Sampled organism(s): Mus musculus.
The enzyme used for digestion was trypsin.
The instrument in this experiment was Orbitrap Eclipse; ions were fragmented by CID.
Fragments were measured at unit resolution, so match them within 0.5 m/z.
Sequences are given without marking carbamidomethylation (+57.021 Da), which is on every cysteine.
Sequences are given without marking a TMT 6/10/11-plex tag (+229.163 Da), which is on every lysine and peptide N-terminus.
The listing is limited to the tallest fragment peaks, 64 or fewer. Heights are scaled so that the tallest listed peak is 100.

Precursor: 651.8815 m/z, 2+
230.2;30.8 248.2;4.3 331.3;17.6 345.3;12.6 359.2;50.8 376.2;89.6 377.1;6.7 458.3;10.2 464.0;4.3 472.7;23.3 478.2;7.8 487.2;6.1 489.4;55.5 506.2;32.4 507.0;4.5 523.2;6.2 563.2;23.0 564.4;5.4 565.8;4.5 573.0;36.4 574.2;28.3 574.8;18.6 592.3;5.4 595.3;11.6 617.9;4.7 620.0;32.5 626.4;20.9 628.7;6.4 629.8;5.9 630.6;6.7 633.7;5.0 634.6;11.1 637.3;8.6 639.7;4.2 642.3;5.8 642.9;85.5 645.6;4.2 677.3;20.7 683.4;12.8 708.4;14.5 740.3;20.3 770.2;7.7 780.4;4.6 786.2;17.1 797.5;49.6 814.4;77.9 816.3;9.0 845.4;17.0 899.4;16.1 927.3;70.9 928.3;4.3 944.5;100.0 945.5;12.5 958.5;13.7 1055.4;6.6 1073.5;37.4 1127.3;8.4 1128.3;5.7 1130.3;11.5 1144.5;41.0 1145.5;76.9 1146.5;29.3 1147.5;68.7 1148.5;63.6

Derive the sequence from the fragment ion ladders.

The precursor at m/z 651.8815, charge 2+, has a neutral mass of 1301.748 Da.

Starting from water plus a proton (19.018), the y series reads from the C-terminus:
y1 376.2: +357.2 = K(+229.16)
y2 489.4: +113.2 = L/I
y3 626.4: +137.0 = H
y4 683.4: +57.0 = G
y5 740.3: +56.9 = G
y6 797.5: +57.2 = G
y7 944.5: +147.0 = F
End of the y ladder to MH+: 358.3 = E with the terminal +229.16

b series, N-terminal residue first, counted from a proton (1.007):
b1 359.2: +358.2 = E with the terminal +229.16
b2 506.2: +147.0 = F
b3 563.2: +57.0 = G
b? 677.3: +114.1 = maybe N, or G + G
b? 814.4: +137.1 = H
b? 927.3: +112.9 = L/I
(MH+ - H2O) less the final b ion: 357.4 = K(+229.16)

The sequence assigned to this spectrum is EFGGGHIK, and its computed mass is 1301.750 Da. The masses do not tell L from I, so that choice is not read from the ladders.

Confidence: very strong
Annotation: 944.5 y7+, 376.2 y1+, 642.9 prec-H2O++, 814.4 b6+, 927.3 b7+, 489.4 y2+, 359.2 b1+, 797.5 y6+, 506.2 b2+, 472.7 y7++, 563.2 b3+, 626.4 y3+, 677.3 b5+, 740.3 y5+, 331.3 a1+, 683.4 y4+, 945.5 y7+ isotope, 478.2 a2+, 377.1 y1+ isotope, 564.4 b3+ isotope, 592.3 a4+, 780.4 y6-NH3+, 507.0 b2+ isotope, 928.3 b7+ isotope